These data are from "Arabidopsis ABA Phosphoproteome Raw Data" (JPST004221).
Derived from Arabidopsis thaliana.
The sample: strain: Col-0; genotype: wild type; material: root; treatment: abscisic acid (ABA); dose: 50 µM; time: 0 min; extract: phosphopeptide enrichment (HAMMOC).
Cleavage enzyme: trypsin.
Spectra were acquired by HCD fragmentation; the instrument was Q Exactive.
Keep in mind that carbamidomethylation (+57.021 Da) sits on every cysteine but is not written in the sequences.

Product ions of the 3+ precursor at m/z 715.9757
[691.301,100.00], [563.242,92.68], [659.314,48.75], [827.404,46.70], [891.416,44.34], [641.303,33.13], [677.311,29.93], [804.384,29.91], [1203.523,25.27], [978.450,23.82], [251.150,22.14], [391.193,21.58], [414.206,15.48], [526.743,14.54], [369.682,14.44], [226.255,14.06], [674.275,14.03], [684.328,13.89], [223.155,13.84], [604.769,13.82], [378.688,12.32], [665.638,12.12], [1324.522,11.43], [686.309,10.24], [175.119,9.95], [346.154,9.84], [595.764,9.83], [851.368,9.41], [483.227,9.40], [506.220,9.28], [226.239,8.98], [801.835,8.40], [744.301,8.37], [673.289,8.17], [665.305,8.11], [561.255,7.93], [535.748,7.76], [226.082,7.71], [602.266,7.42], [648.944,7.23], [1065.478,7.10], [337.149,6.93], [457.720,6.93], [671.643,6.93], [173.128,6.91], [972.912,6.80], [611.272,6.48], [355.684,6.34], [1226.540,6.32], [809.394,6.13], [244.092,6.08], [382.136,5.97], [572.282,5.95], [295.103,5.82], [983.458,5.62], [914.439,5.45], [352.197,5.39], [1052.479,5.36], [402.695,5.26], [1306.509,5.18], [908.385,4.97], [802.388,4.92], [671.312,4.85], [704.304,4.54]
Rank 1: HITYGSPASS(+79.97)SSSIQGDSER
Certainty: fairly confident
Lower-ranked matches: HITYGSPASSS(+79.97)SSIQGDSER (doubtful)
The fragments leave the site open.
Calculated monoisotopic mass: 2144.9012 Da | Explained intensity: 69% | Bonds covered: 16 of 19 | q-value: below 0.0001 | Measured neutral mass: 2144.905 Da
Peak annotations for the leading candidate:
m/z 175.119: y1
m/z 391.193: y3
m/z 506.220: y4
m/z 563.242: y5
m/z 691.301: y6
m/z 346.154: y6(2+)
m/z 804.384: y7
m/z 402.695: y7(2+)
m/z 891.416: y8
m/z 978.450: y9
m/z 1065.478: y10
m/z 744.301: y14(2+)
m/z 251.150: b2
m/z 352.197: b3
m/z 572.282: b5
m/z 659.314: b6
m/z 378.688: b7(2+)
m/z 827.404: b8
m/z 414.206: b8(2+)
m/z 914.439: b9
m/z 457.720: b9(2+)
m/z 673.289: y6-H2O
m/z 674.275: y6-NH3
m/z 337.149: y6-H2O(2+)
m/z 611.272: y12-H3PO4(2+)
m/z 641.303: b6-H2O
m/z 369.682: b7-H2O(2+)
m/z 809.394: b8-H2O
m/z 983.458: b10-H3PO4
m/z 535.748: b11-H3PO4(2+)
m/z 1324.522: b13-H2O
m/z 223.155: a2